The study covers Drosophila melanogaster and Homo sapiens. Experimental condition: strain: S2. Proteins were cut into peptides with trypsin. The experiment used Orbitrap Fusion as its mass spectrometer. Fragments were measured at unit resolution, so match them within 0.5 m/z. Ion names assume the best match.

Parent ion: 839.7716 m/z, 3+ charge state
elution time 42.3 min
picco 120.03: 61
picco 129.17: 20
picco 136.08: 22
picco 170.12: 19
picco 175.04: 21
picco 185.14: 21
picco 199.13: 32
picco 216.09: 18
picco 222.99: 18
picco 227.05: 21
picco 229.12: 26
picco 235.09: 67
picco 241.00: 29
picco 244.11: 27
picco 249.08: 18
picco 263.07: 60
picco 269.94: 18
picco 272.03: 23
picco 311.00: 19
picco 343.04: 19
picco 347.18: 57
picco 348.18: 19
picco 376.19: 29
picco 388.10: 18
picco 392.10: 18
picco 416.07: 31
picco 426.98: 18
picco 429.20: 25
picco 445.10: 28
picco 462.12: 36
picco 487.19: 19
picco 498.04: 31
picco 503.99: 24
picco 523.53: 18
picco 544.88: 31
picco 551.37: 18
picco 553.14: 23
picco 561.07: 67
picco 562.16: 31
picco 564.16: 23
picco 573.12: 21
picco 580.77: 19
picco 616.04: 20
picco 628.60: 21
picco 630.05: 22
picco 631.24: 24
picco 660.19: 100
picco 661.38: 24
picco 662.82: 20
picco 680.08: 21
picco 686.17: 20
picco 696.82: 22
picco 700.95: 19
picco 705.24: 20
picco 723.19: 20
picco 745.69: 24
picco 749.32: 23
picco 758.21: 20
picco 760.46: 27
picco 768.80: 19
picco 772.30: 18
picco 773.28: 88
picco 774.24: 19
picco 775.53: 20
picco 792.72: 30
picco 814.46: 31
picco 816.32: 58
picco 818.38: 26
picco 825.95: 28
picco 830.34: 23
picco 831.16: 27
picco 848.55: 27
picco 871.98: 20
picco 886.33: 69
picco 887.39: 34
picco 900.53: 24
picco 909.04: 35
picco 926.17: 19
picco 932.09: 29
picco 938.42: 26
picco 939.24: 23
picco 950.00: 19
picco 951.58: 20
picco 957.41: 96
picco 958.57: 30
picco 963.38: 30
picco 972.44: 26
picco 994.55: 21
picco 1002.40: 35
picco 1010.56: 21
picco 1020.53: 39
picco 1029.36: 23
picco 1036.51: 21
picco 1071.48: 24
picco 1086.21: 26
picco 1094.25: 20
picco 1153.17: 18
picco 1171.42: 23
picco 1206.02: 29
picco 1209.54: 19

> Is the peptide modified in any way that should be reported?
Negative.

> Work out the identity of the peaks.
y1 at 175.04 | y3 at 347.18 | y4 at 462.12 | y5 at 561.07 | y6 at 660.19 | y7 at 773.28 | y8 at 886.33 | y9 at 957.41 | y11 at 1171.42 | y18 2+ at 900.53 | y21 2+ at 1071.48 | b2 at 263.07 | b3 at 376.19 | b7 at 831.16 | b16 2+ at 816.32 | b21 2+ at 1086.21 | b10-NH3 at 1029.36 | a2 at 235.09 | y4-NH3 or a4 at 445.10 | imm. F at 120.03 | y5 isotope at 562.16 | y6 isotope at 661.38 | y7 isotope at 774.24 | y8 isotope at 887.39 | y9 isotope at 958.57

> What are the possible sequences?
DFIPNMISGATQADVALLVVDATR, probability 0.99

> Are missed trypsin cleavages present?
There are none.

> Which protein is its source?
Protein HBS1 (HBS1, Q9W074, Drosophila melanogaster), residues 337 to 360.

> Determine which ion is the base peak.
It is y6 at m/z 660.19: the last 6 residues (VVDATR), charge 1+.